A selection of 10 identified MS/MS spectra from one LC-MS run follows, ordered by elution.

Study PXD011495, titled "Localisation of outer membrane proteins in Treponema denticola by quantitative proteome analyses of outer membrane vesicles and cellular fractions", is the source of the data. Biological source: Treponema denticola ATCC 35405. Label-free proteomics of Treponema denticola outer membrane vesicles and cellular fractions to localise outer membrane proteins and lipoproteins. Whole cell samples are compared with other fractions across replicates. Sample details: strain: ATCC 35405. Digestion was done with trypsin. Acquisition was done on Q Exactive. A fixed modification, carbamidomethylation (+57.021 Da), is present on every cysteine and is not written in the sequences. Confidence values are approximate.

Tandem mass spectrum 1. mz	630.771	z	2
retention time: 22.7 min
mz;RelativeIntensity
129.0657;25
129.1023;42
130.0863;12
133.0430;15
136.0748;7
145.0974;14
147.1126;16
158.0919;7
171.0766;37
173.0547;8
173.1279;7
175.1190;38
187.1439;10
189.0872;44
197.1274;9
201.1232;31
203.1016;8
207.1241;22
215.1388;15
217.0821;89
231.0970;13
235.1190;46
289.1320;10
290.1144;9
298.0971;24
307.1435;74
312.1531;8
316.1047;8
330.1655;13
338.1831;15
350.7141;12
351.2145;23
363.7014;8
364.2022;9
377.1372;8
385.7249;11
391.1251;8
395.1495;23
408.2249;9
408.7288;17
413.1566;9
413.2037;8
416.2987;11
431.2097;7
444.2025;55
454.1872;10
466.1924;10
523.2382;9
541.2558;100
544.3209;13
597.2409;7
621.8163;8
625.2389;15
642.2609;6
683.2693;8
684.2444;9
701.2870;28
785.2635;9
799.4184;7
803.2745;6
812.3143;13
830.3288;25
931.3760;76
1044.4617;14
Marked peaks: y1-H2O = 129.10; y1-NH3 = 130.09; immonium C(cam) = 133.04; y1 = 147.11; internal IT-CO = 187.14; a2 = 189.09; internal IT-H2O = 197.13; internal TE-CO = 203.10; internal PH-CO = 207.12; internal IT = 215.14; b2 = 217.08; internal TE = 231.10; internal PH = 235.12; y2-H2O = 289.13; y2-NH3 = 290.11; internal HC = 298.10; y2 = 307.14; b3-H2O = 312.15; b3 = 330.17; internal TEC = 391.13; internal CPH = 395.15; b4-H2O = 413.20; b4 = 431.21; y3 = 444.20; y7^2 = 466.19; y4 = 541.26; y5 = 701.29; y6-H2O = 812.31; y6 = 830.33; y7 = 931.38; y8 = 1044.46
Candidate: TDITECPHCK (firm)
Protein's organism: Treponema denticola

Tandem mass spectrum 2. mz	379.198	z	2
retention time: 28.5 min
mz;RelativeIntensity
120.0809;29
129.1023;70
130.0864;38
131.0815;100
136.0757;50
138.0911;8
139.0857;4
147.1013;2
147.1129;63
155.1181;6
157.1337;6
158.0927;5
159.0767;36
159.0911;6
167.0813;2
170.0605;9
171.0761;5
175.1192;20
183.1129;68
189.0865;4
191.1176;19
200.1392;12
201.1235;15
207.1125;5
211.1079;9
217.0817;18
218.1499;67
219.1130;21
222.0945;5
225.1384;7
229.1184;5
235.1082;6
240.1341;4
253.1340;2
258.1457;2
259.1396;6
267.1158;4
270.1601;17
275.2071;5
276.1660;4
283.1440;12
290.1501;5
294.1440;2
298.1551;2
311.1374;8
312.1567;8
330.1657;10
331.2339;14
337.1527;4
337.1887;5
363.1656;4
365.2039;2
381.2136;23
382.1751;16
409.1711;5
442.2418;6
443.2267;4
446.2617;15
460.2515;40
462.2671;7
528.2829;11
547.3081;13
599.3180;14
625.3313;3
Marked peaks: immonium F = 120.08; y1-H2O = 129.10; y1-NH3 = 130.09; a2 = 131.08; immonium Y = 136.08; y1 = 147.11; b2 = 159.08; internal AF-CO = 191.12; y2-H2O = 200.14; y2-NH3 = 201.12; internal YA-CO = 207.11; y2 = 218.15; internal AF = 219.11; internal YA = 235.11; internal FY-CO = 283.14; internal AAF = 290.15; internal FY = 311.14; y3 = 381.21; internal AFY = 382.18; y4 = 528.28; y5 = 599.32
Candidate: SAAFYAK (firm)
Protein's organism: Treponema denticola

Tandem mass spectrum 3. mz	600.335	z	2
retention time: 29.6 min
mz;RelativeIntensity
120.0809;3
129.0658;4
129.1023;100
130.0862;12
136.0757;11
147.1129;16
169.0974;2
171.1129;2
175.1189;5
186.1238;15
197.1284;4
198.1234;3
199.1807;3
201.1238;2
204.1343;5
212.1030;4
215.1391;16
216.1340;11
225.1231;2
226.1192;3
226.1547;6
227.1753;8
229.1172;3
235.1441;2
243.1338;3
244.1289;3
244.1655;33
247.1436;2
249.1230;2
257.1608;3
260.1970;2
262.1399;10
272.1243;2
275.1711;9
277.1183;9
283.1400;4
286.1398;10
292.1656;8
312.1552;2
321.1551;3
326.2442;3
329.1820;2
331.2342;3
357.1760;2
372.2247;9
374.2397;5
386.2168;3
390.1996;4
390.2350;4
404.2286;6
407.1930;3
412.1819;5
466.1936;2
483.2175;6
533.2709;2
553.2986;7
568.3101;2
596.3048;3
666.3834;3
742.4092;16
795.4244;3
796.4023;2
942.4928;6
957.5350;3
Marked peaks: y1-H2O = 129.10; y1-NH3 = 130.09; y1 = 147.11; a2 = 215.14; b2-H2O = 225.12; b2 = 243.13; y2 = 260.20; b3-H2O = 312.16; y3 = 331.23; y7 = 742.41; y9 = 957.54
Candidate: EISKPNAEALK (good)
Protein's organism: Treponema denticola
Apparently also in the isolation window: AGKFEIYKDK, 2+, precursor 599.83. Ions: b2 = 129.07; b3 = 257.16; y2 = 262.14; y3 = 390.24; b4 = 404.23; b5 = 533.27; y4 = 553.30; y5 = 666.38; y6 = 795.42; y7 = 942.49

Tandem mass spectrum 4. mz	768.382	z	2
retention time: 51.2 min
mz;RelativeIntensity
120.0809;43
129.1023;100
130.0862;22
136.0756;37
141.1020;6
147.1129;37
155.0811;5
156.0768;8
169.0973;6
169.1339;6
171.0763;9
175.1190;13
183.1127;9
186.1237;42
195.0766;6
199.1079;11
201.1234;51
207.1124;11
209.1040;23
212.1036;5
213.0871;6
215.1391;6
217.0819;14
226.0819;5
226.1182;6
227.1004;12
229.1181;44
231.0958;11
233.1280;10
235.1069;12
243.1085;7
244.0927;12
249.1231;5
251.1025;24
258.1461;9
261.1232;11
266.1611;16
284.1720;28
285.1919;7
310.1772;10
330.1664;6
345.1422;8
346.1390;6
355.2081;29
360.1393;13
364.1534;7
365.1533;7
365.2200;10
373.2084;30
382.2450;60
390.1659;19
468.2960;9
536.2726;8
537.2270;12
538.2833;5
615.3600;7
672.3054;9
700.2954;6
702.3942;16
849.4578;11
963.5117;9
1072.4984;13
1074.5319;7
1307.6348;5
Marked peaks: immonium F = 120.08; y1-H2O = 129.10; y1-NH3 = 130.09; y1 = 147.11; a2 = 201.12; b2 = 229.12; y2-H2O = 266.16; y2 = 284.17; b3 = 330.17; internal TDQ = 345.14; y3 = 355.21; y4 = 468.30; y5 = 615.36; y6 = 702.39; y7 = 849.46; y8 = 963.51; y9-NH3 = 1074.53; y11 = 1307.63
Candidate: VETDQNFSFIAHK (firm)
Protein's organism: Treponema denticola

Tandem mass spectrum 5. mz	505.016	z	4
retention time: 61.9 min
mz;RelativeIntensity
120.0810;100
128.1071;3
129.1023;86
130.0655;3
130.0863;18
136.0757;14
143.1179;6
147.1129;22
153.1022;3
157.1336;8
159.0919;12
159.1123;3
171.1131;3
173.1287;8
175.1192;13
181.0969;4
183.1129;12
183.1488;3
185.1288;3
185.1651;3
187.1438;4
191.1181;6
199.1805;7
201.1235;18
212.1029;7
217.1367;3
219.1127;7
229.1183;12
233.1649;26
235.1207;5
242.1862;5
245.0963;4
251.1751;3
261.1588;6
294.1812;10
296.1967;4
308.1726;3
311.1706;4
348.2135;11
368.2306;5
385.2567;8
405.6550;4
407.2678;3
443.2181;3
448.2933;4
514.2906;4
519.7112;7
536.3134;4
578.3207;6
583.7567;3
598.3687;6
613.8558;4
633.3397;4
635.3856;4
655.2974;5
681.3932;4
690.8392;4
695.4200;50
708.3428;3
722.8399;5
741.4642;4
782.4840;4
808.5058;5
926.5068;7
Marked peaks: immonium F = 120.08; y1-H2O = 129.10; y1-NH3 = 130.09; y1 = 147.11; a2 = 233.16; b2 = 261.16; y2 = 294.18; y3 = 407.27; y4 = 536.31; internal PGHVEI = 633.34; y5 = 635.39; y12-CH4SO^2 = 690.84; y12^2 = 722.84; y8 = 926.51
Candidate: LFALKPM[Oxidation]NCPGHVEIFK (firm)
Protein's organism: Treponema denticola
Apparently also in the isolation window: VTIPNVPIR, 2+, precursor 504.81. Ions: y1 = 175.12; b2 = 201.12; y3 = 385.26; y5 = 598.37; y6 = 695.42; y7 = 808.51

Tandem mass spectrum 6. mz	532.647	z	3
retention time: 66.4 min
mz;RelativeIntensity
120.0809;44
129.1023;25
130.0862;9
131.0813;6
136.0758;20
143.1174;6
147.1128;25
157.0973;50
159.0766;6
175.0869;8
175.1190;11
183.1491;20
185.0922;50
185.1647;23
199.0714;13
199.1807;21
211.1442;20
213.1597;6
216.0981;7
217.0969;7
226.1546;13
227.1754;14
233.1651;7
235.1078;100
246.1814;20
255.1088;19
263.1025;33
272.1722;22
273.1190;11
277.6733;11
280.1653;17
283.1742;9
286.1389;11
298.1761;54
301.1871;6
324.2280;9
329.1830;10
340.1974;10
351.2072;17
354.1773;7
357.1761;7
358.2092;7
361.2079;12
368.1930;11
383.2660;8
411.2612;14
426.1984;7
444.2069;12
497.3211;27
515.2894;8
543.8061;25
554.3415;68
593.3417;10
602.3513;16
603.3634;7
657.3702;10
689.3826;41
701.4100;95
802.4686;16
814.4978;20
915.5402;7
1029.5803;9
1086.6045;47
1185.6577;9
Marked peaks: immonium F = 120.08; internal GT-CO = 131.08; a2 = 157.10; internal GT = 159.08; y1 = 175.12; internal PL-CO = 183.15; b2 = 185.09; internal LV-CO = 185.16; internal LL-CO = 199.18; internal PL = 211.14; internal LV = 213.16; internal GGT = 216.10; internal PK = 226.15; internal LL = 227.18; y2 = 272.17; internal GGGT = 273.12; y5^2 = 277.67; b3-H2O = 280.17; internal GPK = 283.17; b3 = 298.18; internal PLL = 324.23; internal GGTI = 329.18; y6^2 = 351.21; a4 = 383.27; b4 = 411.26; y4 = 497.32; y10^2 = 515.29; y11^2 = 543.81; y5 = 554.34; y12^2 = 593.34; y6 = 701.41; y7 = 814.50; y8 = 915.54; y10 = 1029.58; y11 = 1086.60
Candidate: SPLLVGGGTIFGPKPR (firm)
Protein's organism: Treponema denticola

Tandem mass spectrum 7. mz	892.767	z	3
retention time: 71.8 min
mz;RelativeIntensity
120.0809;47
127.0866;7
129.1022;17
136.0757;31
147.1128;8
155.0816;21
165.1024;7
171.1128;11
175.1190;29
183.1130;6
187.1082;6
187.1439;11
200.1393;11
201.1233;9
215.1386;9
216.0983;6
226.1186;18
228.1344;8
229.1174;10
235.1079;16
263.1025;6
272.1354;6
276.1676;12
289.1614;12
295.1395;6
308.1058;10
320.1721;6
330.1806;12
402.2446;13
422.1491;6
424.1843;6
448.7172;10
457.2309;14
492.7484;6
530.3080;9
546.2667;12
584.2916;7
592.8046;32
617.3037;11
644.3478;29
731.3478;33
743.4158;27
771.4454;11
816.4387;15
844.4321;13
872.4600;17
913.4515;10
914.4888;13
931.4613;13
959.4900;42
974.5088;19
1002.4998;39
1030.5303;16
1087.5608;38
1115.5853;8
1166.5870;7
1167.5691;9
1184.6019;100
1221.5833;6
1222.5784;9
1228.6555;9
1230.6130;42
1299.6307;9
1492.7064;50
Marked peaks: immonium F = 120.08; internal PG-CO = 127.09; immonium Y = 136.08; internal PG = 155.08; y1 = 175.12; internal IS-H2O = 183.11; internal NI-CO = 200.14; internal IS = 201.12; internal GAS = 216.10; internal PGA = 226.12; internal NI = 228.13; internal ID = 229.12; internal DF-CO = 235.11; internal DF = 263.10; y2-NH3 = 272.14; y2 = 289.16; b2 = 320.17; y3 = 402.24; b8-H2O^2 = 457.23; b9-H2O^2 = 492.75; y4 = 530.31; b4 = 546.27; y11-NH3^2 = 584.29; y11^2 = 592.80; b5 = 617.30; y5 = 644.35; b6 = 731.35; y6 = 743.42; a7 = 816.44; b7 = 844.43; y7 = 872.46; b8-H2O = 913.45; b8 = 931.46; y8 = 959.49; a9 = 974.51; b9 = 1002.50; y9 = 1030.53; b10 = 1115.59; y11-H2O = 1166.59; y11-NH3 = 1167.57; y11 = 1184.60; b11 = 1230.61; y12 = 1299.63; b13 = 1492.71
Candidate: RYPEANISAIDFDPGASEVNQLNR (good)
Protein's organism: Treponema denticola

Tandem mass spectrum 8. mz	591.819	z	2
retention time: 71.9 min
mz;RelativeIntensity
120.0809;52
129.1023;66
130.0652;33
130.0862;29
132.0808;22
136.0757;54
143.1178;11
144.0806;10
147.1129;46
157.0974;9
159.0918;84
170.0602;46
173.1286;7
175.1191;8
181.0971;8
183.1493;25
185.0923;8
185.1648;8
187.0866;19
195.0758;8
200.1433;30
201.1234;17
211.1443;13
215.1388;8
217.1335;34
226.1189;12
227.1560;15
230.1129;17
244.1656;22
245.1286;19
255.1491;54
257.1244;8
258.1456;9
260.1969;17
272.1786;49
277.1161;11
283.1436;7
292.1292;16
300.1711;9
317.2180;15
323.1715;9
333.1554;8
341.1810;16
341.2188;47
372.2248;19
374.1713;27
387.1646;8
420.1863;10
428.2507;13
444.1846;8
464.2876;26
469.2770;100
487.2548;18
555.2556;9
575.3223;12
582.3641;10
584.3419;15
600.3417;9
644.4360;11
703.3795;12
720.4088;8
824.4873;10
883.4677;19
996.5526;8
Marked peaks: immonium F = 120.08; y1-H2O = 129.10; y1-NH3 = 130.09; immonium Y = 136.08; y1 = 147.11; immonium W = 159.09; y2 = 260.20; a2 = 272.18; b2 = 300.17; y3 = 317.22; internal QFG = 333.16; internal YQQ = 420.19; y4 = 464.29; y5-NH3 = 575.32; y6-NH3 = 703.38; y6 = 720.41; y7 = 883.47; y8 = 996.55
Candidate: WLYQQFGIK (firm)
Protein's organism: Treponema denticola

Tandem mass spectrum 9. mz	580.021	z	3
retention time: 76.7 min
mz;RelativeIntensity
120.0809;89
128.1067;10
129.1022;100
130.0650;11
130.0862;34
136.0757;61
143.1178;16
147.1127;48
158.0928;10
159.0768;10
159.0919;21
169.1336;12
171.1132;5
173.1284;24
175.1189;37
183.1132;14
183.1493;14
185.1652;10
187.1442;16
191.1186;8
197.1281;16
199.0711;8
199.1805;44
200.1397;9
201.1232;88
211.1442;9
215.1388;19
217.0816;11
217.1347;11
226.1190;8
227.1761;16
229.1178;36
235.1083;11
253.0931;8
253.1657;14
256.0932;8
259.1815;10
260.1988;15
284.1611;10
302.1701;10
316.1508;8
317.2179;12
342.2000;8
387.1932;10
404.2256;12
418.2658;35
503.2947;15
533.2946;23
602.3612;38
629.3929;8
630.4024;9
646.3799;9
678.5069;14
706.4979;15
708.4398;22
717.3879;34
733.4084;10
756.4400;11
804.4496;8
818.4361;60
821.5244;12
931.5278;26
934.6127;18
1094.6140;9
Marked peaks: y1-H2O = 129.10; y1-NH3 = 130.09; y1 = 147.11; a2 = 199.18; y4-NH3^2 = 201.12; b2 = 227.18; y2 = 260.20; internal SID = 316.15; y3 = 317.22; internal LLD = 342.20; y4 = 418.27; y5 = 533.29; y6 = 646.38; a6 = 678.51; b6 = 706.50; y7 = 733.41; y14^2 = 756.44; y8 = 804.45; b8 = 934.61
Candidate: ILLRPLLDASIDTGLK (firm)
Protein's organism: Treponema denticola

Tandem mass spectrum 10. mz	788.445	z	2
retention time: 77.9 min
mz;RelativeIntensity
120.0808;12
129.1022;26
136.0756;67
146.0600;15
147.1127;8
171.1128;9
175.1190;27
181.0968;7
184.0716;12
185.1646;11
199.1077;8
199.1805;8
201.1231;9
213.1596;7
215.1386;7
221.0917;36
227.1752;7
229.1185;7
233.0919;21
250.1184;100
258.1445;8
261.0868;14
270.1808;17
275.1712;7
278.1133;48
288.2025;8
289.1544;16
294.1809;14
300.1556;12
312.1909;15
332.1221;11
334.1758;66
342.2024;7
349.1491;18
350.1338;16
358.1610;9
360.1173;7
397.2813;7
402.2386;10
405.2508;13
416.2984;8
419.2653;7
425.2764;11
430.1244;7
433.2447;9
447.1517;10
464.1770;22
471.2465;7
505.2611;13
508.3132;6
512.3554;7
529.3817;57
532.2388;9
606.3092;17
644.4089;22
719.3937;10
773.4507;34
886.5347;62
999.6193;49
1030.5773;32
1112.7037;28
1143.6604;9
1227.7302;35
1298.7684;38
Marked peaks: immonium Y = 136.08; y1 = 175.12; internal LL-CO = 199.18; internal DL-CO = 201.12; internal LL = 227.18; internal DL = 229.12; a2 = 250.12; b2-NH3 = 261.09; b2 = 278.11; y2 = 288.20; internal ADL = 300.16; b3-NH3 = 332.12; internal DLL = 342.20; b3 = 349.15; internal YAD = 350.13; internal LED = 358.16; y3 = 416.30; b4-NH3 = 447.15; b4 = 464.18; internal LLED = 471.25; y4-NH3 = 512.36; y4 = 529.38; y5 = 644.41; y6 = 773.45; y7 = 886.53; y8 = 999.62; y9 = 1112.70; y10 = 1227.73; y11 = 1298.77
Candidate: NYADLLLEDLKIR (good)
Protein's organism: Treponema denticola